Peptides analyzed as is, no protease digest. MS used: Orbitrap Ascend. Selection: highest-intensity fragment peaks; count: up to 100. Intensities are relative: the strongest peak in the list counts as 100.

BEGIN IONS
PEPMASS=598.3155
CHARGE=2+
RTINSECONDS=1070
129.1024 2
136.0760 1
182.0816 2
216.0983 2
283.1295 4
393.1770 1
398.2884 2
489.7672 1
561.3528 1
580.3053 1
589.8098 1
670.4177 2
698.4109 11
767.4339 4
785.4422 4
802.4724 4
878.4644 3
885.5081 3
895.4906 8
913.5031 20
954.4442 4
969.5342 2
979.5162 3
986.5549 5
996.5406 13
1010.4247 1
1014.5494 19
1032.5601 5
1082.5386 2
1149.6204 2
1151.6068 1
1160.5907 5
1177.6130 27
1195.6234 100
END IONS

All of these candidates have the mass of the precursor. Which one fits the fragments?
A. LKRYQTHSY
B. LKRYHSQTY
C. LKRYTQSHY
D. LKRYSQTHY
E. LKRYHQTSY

The answer is B, LKRYHSQTY. b and y ions matched to peaks: 6 for A, 10 for B, 6 for C, 6 for D and 7 for E.

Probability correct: 99%
Fragment matches:
136.0760 Y immonium
182.0816 y1+
283.1295 y2+
393.1770 y3-H2O+
398.2884 b3+
561.3528 b4+
670.4177 a5+
698.4109 b5+
767.4339 b6-H2O+
785.4422 b6+
885.5081 a7+
895.4906 b7-H2O+
913.5031 b7+
954.4442 y7+
986.5549 a8+
996.5406 b8-H2O+
1014.5494 b8+
1082.5386 y8+
1195.6234 prec+